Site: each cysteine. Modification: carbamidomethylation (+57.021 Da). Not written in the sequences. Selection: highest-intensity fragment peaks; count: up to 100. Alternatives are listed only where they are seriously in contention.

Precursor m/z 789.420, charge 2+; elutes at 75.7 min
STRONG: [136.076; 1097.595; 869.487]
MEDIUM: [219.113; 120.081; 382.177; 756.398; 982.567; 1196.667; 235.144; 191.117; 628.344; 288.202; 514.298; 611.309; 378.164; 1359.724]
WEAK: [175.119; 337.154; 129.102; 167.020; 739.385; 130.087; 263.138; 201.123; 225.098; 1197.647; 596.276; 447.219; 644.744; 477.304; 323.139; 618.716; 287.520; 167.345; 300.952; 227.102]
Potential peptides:
1) FAYVDILQNPEIR | 99%
Chemical formula: C73H112N18O21
Backbone bonds with an ion: 10 of 12
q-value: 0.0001
Measured neutral mass: 1576.825 Da
Stretches of unproven order: F1-A2, P10-E11
Peaks accounted for: {"120.081": "immonium F", "136.076": "immonium Y", "175.119": "y1", "191.117": "a2", "219.113": "b2", "227.102": "internal-PE", "235.144": "internal-YV-28", "263.138": "internal-YV", "288.202": "y2", "378.164": "internal-YVD", "382.177": "b3", "514.298": "y4", "596.276": "b5", "611.309": "y5-17", "628.344": "y5", "756.398": "y6", "869.487": "y7", "982.567": "y8", "1097.595": "y9", "1196.667": "y10", "1359.724": "y11"}

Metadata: The digestion used trypsin. Acquired on Q Exactive with HCD.